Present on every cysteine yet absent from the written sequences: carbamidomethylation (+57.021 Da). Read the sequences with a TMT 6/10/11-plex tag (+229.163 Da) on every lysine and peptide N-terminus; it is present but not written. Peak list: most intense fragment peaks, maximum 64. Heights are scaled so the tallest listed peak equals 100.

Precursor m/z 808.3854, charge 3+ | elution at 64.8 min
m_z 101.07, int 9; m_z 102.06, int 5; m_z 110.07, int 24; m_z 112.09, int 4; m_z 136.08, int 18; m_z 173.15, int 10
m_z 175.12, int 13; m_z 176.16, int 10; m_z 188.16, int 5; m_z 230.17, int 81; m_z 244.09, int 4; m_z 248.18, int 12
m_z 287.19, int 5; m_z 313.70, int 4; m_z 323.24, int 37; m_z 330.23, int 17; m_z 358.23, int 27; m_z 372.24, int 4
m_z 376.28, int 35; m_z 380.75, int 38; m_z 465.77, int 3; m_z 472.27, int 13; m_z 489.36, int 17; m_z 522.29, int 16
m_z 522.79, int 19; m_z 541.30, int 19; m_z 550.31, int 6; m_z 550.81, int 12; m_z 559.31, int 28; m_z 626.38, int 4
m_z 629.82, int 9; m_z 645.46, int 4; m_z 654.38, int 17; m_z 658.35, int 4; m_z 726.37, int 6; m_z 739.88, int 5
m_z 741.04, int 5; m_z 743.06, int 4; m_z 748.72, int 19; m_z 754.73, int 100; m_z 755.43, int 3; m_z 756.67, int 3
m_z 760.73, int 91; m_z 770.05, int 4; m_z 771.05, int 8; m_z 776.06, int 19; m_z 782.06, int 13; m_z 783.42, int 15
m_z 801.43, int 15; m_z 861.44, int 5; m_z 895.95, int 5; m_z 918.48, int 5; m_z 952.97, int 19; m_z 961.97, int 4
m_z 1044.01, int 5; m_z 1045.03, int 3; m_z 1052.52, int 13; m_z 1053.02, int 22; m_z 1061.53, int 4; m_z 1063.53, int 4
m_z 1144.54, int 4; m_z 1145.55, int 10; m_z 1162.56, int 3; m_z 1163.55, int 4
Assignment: QNS[Phospho]LEYM[Oxidation]DQNDDRLK
ID confidence: 55%
Lower-ranked matches: QNSLEY[Phospho]M[Oxidation]DQNDDRLK (40%)
Species: Mus musculus
Annotated peaks for the leading candidate:
376.28: y1
489.36: y2
645.46: y3
323.24: y3^2
380.75: y4^2
559.31: y7^2
358.23: b1
472.27: b2
372.24: y4-NH3^2
550.31: y7-H2O^2
550.81: y7-NH3^2
541.30: b3-H3PO4
654.38: b4-H3PO4
783.42: b5-H3PO4
330.23: a1
101.07: imm(Q)
102.06: imm(E)
112.09: imm(R-NH3)
136.08: imm(Y)
230.17: cleaved tag

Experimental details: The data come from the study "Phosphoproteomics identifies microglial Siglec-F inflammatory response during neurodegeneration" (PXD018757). The origin of the sample is Mus musculus. Sample conditions: method: TMT labelled, phosphopeptide enrichment, LC-MS/MS. Peptides were generated by digestion with trypsin. Fragmented by HCD.